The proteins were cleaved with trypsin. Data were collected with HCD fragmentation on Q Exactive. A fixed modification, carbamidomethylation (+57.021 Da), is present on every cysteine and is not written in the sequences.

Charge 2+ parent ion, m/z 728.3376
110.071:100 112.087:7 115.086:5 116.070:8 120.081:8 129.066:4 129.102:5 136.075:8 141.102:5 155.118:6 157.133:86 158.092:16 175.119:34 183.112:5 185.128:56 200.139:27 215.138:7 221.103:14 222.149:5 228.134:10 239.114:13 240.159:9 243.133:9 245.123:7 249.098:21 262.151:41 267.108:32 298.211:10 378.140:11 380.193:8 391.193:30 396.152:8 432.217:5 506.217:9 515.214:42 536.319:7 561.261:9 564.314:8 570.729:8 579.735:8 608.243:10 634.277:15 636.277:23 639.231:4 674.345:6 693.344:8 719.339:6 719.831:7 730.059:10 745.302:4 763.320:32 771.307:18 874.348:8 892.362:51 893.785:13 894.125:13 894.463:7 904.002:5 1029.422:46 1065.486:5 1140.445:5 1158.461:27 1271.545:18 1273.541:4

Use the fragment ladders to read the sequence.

Taking the precursor at m/z 728.3376 with its charge of 2+, we get a neutral mass of 1454.661 Da.

y ladder from the C-terminus, baseline water + proton = 19.018:
y1 175.119: +156.101 = R
y2 262.151: +87.032 = S
y3 391.193: +129.042 = E
y4 506.217: +115.024 = D
y5 634.277: +128.060 = Q
y6 763.320: +129.043 = E
y7 892.362: +129.042 = E
y8 1029.422: +137.060 = H
y9 1158.461: +129.039 = E
y10 1271.545: +113.084 = L/I
Between the last y ion and the whole peptide (MH+): 184.12 = a mass that would fit A + L/I

b series (read from the N-terminus; start 1.007, a proton):
b2 185.128: +184.121 = a mass that would fit A + L/I
b3 298.211: +113.083 = L/I
b5 564.314: +266.103 = a mass that would fit E + H
b? 1065.486: +501.172 = an unresolved gap
What is left from the last b ion to MH+ less water: 372.17 = a gap consistent with W + W

So far the sequence reads (184.121 Da)LEHEEQDESR, with masses in place of the unread parts. I and L are not distinguished.

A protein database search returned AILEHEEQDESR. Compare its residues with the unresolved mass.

AI accounts for the 184.121 gap (calc. 184.121).
Calculated mass 1454.664 Da; observed 1454.661 Da.

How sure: 99%
Peak identities:
175.119 → y1
262.151 → y2
391.193 → y3
506.217 → y4
634.277 → y5
763.320 → y6
892.362 → y7
1029.422 → y8
515.214 → y8(2+)
1158.461 → y9
579.735 → y9(2+)
1271.545 → y10
636.277 → y10(2+)
185.128 → b2
298.211 → b3
564.314 → b5
1065.486 → b9
158.092 → y1-NH3
245.123 → y2-NH3
874.348 → y7-H2O
1140.445 → y9-H2O
570.729 → y9-H2O(2+)
157.133 → a2
536.319 → a5
719.339 → precursor-H2O(2+)
719.831 → precursor-NH3(2+)
215.138 → int. LE-CO
239.114 → int. EH-CO
243.133 → int. LE
249.098 → int. EH-H2O
267.108 → int. EH
378.140 → int. EHE-H2O
380.193 → int. LEH
396.152 → int. EHE
110.071 → Imm-H
112.087 → Imm-R-NH3